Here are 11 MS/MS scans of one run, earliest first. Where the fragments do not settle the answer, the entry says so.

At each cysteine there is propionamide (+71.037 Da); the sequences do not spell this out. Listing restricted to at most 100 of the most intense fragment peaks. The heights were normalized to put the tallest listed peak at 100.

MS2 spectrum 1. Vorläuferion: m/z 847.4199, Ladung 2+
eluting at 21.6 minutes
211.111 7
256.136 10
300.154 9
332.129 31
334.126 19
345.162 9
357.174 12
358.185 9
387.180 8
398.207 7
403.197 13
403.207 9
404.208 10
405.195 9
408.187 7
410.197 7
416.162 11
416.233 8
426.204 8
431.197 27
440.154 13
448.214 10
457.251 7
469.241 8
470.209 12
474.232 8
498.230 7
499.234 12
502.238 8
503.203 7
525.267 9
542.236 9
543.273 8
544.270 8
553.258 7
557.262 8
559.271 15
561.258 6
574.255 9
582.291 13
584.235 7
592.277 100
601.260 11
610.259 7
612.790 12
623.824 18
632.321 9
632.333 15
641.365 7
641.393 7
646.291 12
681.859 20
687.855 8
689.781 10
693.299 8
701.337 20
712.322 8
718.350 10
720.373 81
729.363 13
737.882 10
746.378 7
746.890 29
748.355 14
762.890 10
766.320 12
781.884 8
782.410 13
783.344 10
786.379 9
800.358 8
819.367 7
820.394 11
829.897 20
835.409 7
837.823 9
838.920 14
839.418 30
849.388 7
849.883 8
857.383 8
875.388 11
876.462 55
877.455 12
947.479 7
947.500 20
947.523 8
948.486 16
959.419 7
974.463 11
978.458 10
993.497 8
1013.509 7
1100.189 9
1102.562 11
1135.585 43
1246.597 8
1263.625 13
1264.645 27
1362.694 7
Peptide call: MAEVQSTAGVKPSCSK
Reliability: confident
Next best: none close
Calculated monoisotopic mass: 1692.8175 Da; Intensity explained: 40%; Observed mass: 1692.825 Da; Stretches of unproven order: P12-S13, C14-K16
Ion assignments:
408.187: y3
592.277: y5
720.373: y6
876.462: y8
947.500: y9
1135.585: y11
1263.625: y12
632.321: y12^2+
1362.694: y13
681.859: y13^2+
746.378: y14^2+
781.884: y15^2+
332.129: b3
431.197: b4
646.291: b6
875.388: b9
974.463: b10
1102.562: b11
574.255: y5-18
1246.597: y12-17
542.236: b5-17
800.358: b8-18
857.383: b9-18
543.273: b11-17^2+
300.154: int(AEV)

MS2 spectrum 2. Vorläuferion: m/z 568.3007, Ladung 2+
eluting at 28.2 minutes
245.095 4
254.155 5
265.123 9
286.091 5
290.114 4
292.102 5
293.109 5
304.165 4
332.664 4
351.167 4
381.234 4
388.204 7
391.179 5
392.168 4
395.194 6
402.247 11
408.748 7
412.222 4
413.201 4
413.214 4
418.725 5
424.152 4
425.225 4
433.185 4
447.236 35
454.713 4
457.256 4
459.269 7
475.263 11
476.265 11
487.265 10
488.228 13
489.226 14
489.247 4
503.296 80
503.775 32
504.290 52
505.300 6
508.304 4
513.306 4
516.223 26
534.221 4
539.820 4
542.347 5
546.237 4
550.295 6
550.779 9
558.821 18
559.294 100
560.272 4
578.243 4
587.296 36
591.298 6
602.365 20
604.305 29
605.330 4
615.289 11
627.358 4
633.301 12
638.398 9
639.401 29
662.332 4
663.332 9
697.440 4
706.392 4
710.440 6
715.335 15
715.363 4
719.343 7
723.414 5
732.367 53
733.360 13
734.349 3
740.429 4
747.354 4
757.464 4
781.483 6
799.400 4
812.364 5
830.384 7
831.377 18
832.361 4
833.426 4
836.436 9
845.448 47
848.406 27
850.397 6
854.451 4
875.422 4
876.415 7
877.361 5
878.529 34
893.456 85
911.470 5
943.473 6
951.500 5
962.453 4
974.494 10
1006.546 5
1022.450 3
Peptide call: no confident match
Observed mass: 1134.587 Da

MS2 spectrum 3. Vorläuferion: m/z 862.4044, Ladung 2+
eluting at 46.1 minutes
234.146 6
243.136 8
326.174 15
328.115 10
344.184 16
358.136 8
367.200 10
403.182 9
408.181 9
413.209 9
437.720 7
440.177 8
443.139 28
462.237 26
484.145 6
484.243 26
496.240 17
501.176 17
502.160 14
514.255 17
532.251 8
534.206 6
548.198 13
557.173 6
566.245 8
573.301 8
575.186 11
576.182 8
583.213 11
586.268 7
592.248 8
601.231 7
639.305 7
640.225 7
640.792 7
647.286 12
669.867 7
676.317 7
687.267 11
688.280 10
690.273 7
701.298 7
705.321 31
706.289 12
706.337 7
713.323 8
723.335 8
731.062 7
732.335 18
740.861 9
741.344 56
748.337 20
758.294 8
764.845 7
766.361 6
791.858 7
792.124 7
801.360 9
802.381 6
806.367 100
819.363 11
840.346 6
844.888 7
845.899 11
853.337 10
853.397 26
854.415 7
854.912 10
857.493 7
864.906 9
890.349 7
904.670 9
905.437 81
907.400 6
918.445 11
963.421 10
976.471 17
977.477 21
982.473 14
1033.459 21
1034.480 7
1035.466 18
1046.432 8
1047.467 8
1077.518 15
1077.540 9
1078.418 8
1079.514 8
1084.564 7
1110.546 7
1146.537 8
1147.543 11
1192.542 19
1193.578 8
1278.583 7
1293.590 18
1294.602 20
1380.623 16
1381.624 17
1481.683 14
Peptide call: LETSTDTAVTNEWEK
Reliability: confident
Next best: none close
Calculated monoisotopic mass: 1722.7948 Da; Intensity explained: 49%; Observed mass: 1722.794 Da; Stretches of unproven order: L1-E2, N11-E12, W13-K15
Ion assignments:
462.237: y3
705.321: y5
806.367: y6
905.437: y7
976.471: y8
1077.518: y9
1192.542: y10
1293.590: y11
1380.623: y12
1481.683: y13
741.344: y13^2+
243.136: b2
344.184: b3
532.251: b5
647.286: b6
748.337: b7
819.363: b8
918.445: b9
688.280: y5-17
732.335: y13-18^2+
326.174: b3-18
413.209: b4-18
514.255: b5-18
801.360: b8-18
853.397: precursor-18^2+
977.477: y8 isotope
1294.602: y11 isotope
1381.624: y12 isotope

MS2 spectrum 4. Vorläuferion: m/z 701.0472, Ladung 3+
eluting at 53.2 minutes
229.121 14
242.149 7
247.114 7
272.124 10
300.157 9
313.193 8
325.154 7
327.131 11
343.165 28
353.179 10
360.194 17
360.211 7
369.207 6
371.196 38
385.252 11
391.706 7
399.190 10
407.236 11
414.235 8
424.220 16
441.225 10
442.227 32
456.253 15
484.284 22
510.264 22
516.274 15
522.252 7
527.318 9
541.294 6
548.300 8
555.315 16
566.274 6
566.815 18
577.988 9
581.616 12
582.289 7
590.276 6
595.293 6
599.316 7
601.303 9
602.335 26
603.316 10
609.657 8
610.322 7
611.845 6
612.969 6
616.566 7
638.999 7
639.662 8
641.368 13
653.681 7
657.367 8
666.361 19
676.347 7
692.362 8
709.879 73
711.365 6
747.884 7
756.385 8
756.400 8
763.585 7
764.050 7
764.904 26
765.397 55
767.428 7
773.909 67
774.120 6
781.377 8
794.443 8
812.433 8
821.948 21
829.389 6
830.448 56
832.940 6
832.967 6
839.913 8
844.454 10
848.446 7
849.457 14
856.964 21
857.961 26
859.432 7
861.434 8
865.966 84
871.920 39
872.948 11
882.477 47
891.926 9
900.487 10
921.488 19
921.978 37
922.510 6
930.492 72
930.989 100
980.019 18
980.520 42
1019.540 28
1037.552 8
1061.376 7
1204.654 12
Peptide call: AAVEALQSQALHAT[Dehydrated]SQQPLR
Reliability: tentative
Next best: AAVEALQSQALHATS[Dehydrated]QQPLR (doubtful)
Observed mass: 2100.120 Da
Ion assignments, assuming the first:
385.252: y3
641.368: y5
882.477: y8
1019.540: y9
510.264: y9^2+
566.815: y10^2+
602.335: y11^2+
666.361: y12^2+
709.879: y13^2+
773.909: y14^2+
830.448: y15^2+
865.966: y16^2+
930.492: y17^2+
980.019: y18^2+
653.681: y18^3+
242.149: b3
371.196: b4
442.227: b5
555.315: b6
610.322: b12^2+
711.365: y6-17
657.367: y12-18^2+
764.904: y14-18^2+
765.397: y14-17^2+
821.948: y15-17^2+
856.964: y16-18^2+
921.488: y17-18^2+
921.978: y17-17^2+
353.179: b4-18
424.220: b5-18
414.235: a5
527.318: a6
300.157: int(AVE)
930.989: y17^2+ isotope

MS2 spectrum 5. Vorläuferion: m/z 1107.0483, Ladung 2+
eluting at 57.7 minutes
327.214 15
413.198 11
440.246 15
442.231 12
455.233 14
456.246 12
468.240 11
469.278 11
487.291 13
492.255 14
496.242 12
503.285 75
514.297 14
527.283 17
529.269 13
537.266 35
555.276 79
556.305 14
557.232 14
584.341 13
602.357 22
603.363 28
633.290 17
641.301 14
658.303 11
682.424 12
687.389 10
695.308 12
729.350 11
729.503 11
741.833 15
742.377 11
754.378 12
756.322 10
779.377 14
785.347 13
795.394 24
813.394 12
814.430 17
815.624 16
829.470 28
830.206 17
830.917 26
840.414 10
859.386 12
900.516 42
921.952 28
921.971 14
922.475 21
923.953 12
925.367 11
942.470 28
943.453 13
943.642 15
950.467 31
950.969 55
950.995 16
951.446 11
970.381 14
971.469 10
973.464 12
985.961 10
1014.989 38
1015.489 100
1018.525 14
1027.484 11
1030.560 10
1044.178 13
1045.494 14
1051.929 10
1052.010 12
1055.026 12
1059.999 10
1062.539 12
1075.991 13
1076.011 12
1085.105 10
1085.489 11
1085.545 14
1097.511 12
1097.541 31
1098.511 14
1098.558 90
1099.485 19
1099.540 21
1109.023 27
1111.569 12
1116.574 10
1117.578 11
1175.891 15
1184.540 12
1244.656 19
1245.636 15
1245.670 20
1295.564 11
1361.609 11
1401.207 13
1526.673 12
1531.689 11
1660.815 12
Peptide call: IAEGPSPTSEGASEANLVDLQK
Reliability: confident
Next best: none close
Calculated monoisotopic mass: 2212.0859 Da; Intensity explained: 39%; Observed mass: 2212.082 Da; Stretches of unproven order: I1-A2, P7-S9, G11-A12, N16-L17, D19-K22
Ion assignments:
503.285: y4
602.357: y5
829.470: y7
900.516: y8
1116.574: y10
1244.656: y12
921.952: y18^2+
950.467: y19^2+
1014.989: y20^2+
468.240: b5
555.276: b6
840.414: b9
1097.511: b12
1184.540: b13
584.341: y5-18
537.266: b6-18
951.446: b10-18
1295.564: b14-18
440.246: a5
527.283: a6
1098.558: precursor-17^2+
442.231: int(NLVD)
456.246: int(VDLQ)
950.969: y19^2+ isotope
1098.511: b12 isotope
1117.578: y10 isotope
1245.670: y12 isotope

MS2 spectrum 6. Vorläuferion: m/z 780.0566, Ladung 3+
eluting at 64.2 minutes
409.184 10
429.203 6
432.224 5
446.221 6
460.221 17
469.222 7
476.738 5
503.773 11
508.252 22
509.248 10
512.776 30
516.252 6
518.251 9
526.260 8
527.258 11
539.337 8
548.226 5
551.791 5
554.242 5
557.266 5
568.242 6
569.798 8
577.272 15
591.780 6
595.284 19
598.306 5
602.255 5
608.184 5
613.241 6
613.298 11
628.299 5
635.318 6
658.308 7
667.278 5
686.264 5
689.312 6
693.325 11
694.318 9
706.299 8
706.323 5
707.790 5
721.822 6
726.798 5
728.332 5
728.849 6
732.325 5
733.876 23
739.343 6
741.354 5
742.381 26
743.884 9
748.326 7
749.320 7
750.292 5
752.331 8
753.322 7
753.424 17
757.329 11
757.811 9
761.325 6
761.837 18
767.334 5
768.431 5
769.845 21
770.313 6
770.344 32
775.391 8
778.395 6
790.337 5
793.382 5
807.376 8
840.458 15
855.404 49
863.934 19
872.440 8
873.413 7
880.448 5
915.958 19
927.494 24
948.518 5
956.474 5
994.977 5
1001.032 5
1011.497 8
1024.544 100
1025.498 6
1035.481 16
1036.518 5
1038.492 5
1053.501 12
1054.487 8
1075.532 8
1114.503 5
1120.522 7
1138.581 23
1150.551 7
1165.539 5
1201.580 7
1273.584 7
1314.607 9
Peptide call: GGPGS[Dehydrated]AVSPYPTFNPSSDVAALHK
Reliability: doubtful
Next best: GGPGSAVS[Dehydrated]PYPTFNPSSDVAALHK (doubtful)
Observed mass: 2337.148 Da
Ion assignments, assuming the first:
539.337: y5
753.424: y7
840.458: y8
927.494: y9
1024.544: y10
512.776: y10^2+
1138.581: y11
569.798: y11^2+
742.381: y14^2+
872.440: y16^2+
915.958: y17^2+
409.184: b6
508.252: b7
595.284: b8
855.404: b10
1053.501: b12
1314.607: b14
503.773: y10-18^2+
733.876: y14-17^2+
863.934: y16-17^2+
577.272: b8-18
1035.481: b12-18
460.221: int(PTFN)

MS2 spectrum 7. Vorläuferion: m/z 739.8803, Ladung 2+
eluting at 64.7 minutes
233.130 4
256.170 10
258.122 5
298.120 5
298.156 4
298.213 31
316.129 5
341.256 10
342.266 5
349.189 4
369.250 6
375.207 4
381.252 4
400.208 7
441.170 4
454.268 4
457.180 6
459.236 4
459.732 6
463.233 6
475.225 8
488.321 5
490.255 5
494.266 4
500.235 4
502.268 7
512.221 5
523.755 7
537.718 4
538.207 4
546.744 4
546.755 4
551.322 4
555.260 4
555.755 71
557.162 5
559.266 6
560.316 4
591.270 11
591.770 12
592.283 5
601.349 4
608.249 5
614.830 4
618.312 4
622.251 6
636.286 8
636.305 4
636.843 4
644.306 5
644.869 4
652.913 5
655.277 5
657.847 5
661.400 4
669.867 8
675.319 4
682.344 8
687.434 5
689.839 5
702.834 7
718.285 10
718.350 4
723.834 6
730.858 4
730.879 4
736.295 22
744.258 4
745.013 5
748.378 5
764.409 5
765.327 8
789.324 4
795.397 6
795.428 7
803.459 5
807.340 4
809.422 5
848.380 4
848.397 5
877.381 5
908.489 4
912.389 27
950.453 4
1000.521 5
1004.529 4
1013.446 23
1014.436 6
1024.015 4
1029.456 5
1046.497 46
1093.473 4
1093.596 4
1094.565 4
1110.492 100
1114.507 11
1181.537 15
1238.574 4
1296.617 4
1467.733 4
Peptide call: LALAPTFEM[Oxidation]NPMK
Reliability: fairly confident
Next best: none close
Calculated monoisotopic mass: 1477.7309 Da; Intensity explained: 52%; Observed mass: 1477.746 Da; Stretches of unproven order: L1-L3, M9-N10, P11-K13
Ion assignments:
375.207: y3
636.286: y5
765.327: y6
912.389: y7
1013.446: y8
1110.492: y9
555.755: y9^2+
1181.537: y10
591.270: y10^2+
298.213: b3
369.250: b4
848.397: y7-64
1046.497: y9-64
1093.473: y9-17
523.755: y9-64^2+
546.744: y9-18^2+
341.256: a4
730.858: precursor-18^2+
622.251: int(PTFEM[Oxidation])
736.295: int(PTFEM[Oxidation]N)
591.770: y10^2+ isotope

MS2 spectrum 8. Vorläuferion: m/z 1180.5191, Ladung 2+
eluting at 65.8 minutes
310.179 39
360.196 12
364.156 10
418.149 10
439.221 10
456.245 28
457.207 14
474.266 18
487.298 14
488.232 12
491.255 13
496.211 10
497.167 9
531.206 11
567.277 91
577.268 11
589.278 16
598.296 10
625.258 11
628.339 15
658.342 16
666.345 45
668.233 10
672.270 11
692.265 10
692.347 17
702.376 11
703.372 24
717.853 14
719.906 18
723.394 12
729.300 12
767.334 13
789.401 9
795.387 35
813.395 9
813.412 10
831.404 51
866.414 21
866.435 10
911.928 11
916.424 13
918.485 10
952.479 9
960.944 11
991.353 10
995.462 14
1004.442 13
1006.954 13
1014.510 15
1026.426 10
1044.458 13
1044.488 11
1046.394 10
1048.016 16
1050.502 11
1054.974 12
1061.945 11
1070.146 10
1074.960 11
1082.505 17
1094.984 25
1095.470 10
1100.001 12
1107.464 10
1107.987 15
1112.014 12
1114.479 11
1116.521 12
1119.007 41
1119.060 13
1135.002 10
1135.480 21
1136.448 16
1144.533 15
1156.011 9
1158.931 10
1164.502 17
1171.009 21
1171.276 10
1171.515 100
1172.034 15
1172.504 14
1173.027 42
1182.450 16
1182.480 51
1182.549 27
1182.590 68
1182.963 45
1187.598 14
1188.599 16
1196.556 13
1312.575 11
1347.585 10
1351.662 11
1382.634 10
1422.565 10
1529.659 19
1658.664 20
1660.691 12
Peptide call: TATSLDLEW[Dioxidation]DNSEAEVQEYK
Reliability: fairly confident
Next best: none close
Calculated monoisotopic mass: 2359.0339 Da; Intensity explained: 32%; Observed mass: 2359.024 Da; Stretches of unproven order: T1-D6, W9-D10, Y19-K20
Ion assignments:
310.179: y2
439.221: y3
567.277: y4
666.345: y5
795.387: y6
866.435: y7
995.462: y8
1082.505: y9
1196.556: y10
1529.659: y12
1658.664: y13
589.278: b6
702.376: b7
831.404: b8
1164.502: b10
456.245: b5-18
813.395: b8-18
1347.585: b12-18
1171.515: precursor-18^2+
1172.034: precursor-17^2+

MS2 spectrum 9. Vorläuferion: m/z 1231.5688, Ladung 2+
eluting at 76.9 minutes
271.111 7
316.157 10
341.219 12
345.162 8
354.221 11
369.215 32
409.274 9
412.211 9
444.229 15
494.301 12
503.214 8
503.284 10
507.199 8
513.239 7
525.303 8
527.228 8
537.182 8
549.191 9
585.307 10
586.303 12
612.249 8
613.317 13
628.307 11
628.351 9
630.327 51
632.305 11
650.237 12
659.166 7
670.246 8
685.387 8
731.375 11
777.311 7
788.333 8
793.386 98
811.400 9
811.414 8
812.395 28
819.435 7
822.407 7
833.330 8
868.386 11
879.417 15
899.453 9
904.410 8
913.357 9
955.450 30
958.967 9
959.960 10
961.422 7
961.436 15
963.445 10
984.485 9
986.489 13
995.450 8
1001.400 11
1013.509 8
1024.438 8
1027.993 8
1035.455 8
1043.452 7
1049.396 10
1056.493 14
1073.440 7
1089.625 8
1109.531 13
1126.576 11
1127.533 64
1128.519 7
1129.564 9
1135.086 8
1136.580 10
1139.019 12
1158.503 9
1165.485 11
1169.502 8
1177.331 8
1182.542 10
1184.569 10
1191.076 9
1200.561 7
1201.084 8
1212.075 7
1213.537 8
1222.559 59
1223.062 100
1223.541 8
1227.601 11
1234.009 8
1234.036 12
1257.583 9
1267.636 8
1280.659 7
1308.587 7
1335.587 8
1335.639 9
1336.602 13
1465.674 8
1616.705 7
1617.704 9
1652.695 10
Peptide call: VSCLGVTDDGM[Oxidation]AVATGSW[Oxidation]DSFLK
Reliability: doubtful
Next best: none close
Observed mass: 2461.123 Da
Ion assignments:
494.301: y4
811.400: y6
955.450: y8
1056.493: y9
1127.533: y10
1616.705: y15
630.327: b6
731.375: b7
961.436: b9
1165.485: b11
1335.587: b13
793.386: y6-18
1109.531: y10-18
1222.559: precursor-18^2+
1223.062: precursor-17^2+
444.229: int(CLGV)
1617.704: y15 isotope

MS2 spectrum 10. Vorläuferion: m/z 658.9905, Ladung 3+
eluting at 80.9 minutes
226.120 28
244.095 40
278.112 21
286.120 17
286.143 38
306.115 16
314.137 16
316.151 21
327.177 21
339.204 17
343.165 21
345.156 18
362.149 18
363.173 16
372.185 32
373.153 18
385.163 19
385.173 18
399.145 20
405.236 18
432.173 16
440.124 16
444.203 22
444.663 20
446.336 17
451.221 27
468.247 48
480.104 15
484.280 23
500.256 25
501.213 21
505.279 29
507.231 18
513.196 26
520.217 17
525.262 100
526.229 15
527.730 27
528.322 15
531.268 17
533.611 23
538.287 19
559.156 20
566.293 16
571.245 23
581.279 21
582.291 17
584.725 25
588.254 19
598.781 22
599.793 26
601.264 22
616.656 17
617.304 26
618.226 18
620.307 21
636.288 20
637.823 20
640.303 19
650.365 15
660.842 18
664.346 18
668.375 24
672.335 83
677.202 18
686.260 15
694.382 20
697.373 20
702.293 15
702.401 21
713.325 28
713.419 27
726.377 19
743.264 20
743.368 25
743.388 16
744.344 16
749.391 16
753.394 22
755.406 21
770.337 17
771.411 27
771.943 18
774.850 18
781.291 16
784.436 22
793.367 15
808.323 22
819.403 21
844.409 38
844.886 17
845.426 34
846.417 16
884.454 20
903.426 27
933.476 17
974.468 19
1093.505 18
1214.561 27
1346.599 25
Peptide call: VGLDQVTGMTETAFGSAYK
Reliability: fairly confident
Next best: none close
Calculated monoisotopic mass: 1973.9404 Da; Intensity explained: 19%; Observed mass: 1973.950 Da; Stretches of unproven order: V1-E11, S16-K19
Ion assignments:
468.247: y4
525.262: y5
672.335: y6
743.368: y7
372.185: y7^2+
844.409: y8
451.221: y4-17
1346.599: y13-17
844.886: y16-17^2+
1214.561: b12-18

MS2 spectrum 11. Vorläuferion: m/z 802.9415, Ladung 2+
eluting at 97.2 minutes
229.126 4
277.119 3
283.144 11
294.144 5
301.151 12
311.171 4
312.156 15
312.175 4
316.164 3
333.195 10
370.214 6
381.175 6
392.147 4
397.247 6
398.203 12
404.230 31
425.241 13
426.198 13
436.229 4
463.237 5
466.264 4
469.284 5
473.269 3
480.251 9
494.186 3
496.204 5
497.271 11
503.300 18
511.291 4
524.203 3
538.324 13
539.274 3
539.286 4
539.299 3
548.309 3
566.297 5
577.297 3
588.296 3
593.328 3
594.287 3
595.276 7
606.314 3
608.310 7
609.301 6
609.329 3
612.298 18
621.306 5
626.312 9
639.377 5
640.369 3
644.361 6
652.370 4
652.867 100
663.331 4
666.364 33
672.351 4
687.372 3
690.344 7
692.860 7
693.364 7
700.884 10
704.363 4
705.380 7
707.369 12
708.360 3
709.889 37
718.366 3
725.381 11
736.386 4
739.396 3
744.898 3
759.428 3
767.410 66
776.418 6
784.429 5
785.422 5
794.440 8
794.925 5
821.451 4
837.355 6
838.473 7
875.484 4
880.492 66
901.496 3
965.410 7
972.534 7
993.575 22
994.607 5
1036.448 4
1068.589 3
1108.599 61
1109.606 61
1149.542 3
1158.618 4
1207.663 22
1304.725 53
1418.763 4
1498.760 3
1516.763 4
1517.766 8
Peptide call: VSNPVDILTYVAWK
Reliability: confident
Next best: none close
Calculated monoisotopic mass: 1603.8610 Da; Intensity explained: 73%; Observed mass: 1603.868 Da; Stretches of unproven order: V1-S2, W13-K14
Ion assignments:
333.195: y2
404.230: y3
503.300: y4
666.364: y5
767.410: y6
880.492: y7
993.575: y8
1108.599: y9
1207.663: y10
1304.725: y11
652.867: y11^2+
1418.763: y12
709.889: y12^2+
301.151: b3
398.203: b4
497.271: b5
612.298: b6
725.381: b7
838.473: b8
316.164: y2-17
644.361: y11-17^2+
700.884: y12-18^2+
744.898: y13-17^2+
283.144: b3-18
381.175: b4-17
480.251: b5-17
594.287: b6-18
595.276: b6-17
707.369: b7-18
708.360: b7-17
821.451: b8-17
311.171: int(NPV)
312.156: int(PVD)
425.241: int(PVDI)
426.198: int(NPVD)
538.324: int(PVDIL)
1109.606: y9 isotope

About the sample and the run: Sampled organism(s): Homo sapiens. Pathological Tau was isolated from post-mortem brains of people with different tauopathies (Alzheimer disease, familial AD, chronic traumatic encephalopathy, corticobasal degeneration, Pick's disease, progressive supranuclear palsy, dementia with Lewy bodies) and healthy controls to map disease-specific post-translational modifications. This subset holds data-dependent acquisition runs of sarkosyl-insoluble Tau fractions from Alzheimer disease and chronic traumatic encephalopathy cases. Experimental condition: material: cerebral cortex; clinical group: Alzheimer disease; extract: sarkosyl-insoluble fraction. The protein sample was treated with trypsin for digestion. Instrument of acquisition: timsTOF Pro.